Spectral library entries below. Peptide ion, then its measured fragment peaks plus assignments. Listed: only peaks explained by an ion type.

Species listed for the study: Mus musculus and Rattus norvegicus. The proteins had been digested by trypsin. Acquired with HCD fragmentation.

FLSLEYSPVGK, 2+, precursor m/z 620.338
102.056 5 Imm-E
120.082 100 Imm-F
129.103 13 y_1-18
130.087 3 y_1-17
136.076 10 Imm-Y
147.114 5 y_1
169.134 7 internal PV-28
173.129 16 internal LS-28
183.113 3 internal LS-18
185.093 3 internal SP
186.125 3 y_2-18
197.129 4 internal PV
201.124 11 internal LS
204.136 19 y_2
215.139 3 internal LE-28
233.166 77 a_2
243.135 3 internal LE
254.151 3 internal PVG
261.161 27 b_2
284.162 2 internal SPV
303.205 3 y_3
330.183 12 b_3-18
348.194 11 b_3
382.248 5 y_4-18
400.257 51 y_4
469.280 3 y_5-18
487.291 22 y_5
632.347 2 y_6-18
650.354 21 y_6
761.391 4 y_7-18
779.395 22 y_7
892.482 12 y_8
961.498 3 y_9-18
979.510 44 y_9
1092.591 3 y_10
Estimated confidence: confident

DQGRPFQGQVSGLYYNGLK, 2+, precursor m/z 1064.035
129.103 45 y_1-18
130.087 40 y_1-17
136.076 66 Imm-Y
147.114 59 y_1
244.094 15 b_2
260.199 29 y_2
317.219 100 y_3
335.137 20 internal YNG
414.238 19 y_4-17
431.263 59 y_4
457.219 43 b_4
577.304 21 y_5-17
594.326 46 y_5
629.309 15 b_12^2+
629.806 17 b_12^2+ isotope
685.855 13 b_13^2+
686.352 14 b_13^2+ isotope
740.365 19 y_6-17
757.396 33 y_6
758.385 28 b_14-18^2+
801.400 13 a_7
829.402 16 b_7
934.438 18 b_17^2+
998.034 15 y_18-17^2+
1006.524 32 y_18^2+
1055.544 67 prec-17^2+
1085.556 32 a_10
1113.551 40 b_10
1200.598 14 b_11
1342.689 22 a_13
1370.691 38 b_13
1371.690 41 b_13 isotope
1533.756 16 b_14
Estimated confidence: confident

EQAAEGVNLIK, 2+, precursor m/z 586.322
101.072 6 Imm-Q
102.056 20 a_1
115.087 7 internal AA-28
129.103 19 y_1-18
130.087 13 y_1-17
143.082 11 internal AA
147.113 23 y_1
199.181 9 internal LI-28
201.087 11 internal AE
227.176 7 internal LI
228.135 8 internal NL
240.099 100 b_2-18
241.082 9 b_2-17
258.109 26 b_2
260.198 14 y_2
271.142 14 internal QAA
272.125 4 internal AAE
311.136 99 b_3-18
329.148 12 b_3
341.219 7 internal NLI
373.282 7 y_3
382.173 18 b_4-18
384.227 17 internal GVNL
400.183 4 b_4
470.298 4 y_4-17
487.325 20 y_4
512.794 5 y_10-18^2+
643.416 54 y_6
754.448 12 y_7-18
772.460 44 y_7
843.496 33 y_8
894.432 3 b_9-18
914.536 50 y_9
1025.565 4 y_10-17
Estimated confidence: confident